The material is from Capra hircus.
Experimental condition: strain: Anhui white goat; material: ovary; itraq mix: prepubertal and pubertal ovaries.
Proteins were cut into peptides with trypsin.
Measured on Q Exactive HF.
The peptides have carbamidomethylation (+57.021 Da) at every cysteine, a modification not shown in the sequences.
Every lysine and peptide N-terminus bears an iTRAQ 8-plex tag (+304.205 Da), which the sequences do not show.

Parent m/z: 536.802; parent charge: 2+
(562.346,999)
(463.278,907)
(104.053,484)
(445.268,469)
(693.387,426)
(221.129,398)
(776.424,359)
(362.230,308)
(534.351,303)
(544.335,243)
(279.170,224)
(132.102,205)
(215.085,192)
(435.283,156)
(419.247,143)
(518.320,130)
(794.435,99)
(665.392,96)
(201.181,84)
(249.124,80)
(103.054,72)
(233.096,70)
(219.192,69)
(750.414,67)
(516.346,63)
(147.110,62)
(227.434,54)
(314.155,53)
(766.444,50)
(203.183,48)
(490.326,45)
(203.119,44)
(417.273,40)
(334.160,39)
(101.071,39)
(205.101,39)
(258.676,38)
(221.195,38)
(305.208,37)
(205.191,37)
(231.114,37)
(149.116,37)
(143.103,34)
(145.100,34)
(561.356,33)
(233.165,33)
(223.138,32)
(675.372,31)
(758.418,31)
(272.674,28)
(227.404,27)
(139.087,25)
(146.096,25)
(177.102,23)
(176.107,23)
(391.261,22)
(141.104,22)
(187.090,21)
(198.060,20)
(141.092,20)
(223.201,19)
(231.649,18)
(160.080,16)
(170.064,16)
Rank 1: GTVMTFL [98%]
Chemical formula: C42[13C]7H81N10[15N]O13S; Monoisotopic mass: 1071.5941 Da; Cleavages seen: 6 of 6; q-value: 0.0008; Order not fixed by the main ion series: none
Peak assignments: y1 132.102 | y2 279.170 | b1 362.230 | b2 463.278 | b3 562.346 | b4 693.387 | b5 794.435 | b2-H2O 445.268 | b3-H2O 544.335 | b4-H2O 675.372 | b5-H2O 776.424 | a2 435.283 | a3 534.351 | a4 665.392 | a5 766.444 | internal-VM-CO 203.119 | internal-MT-CO 205.101 | internal-MT-H2O 215.085 | internal-TF-CO 221.129 | internal-VM 231.114 | internal-MT 233.096 | internal-TF 249.124 | imm M 104.053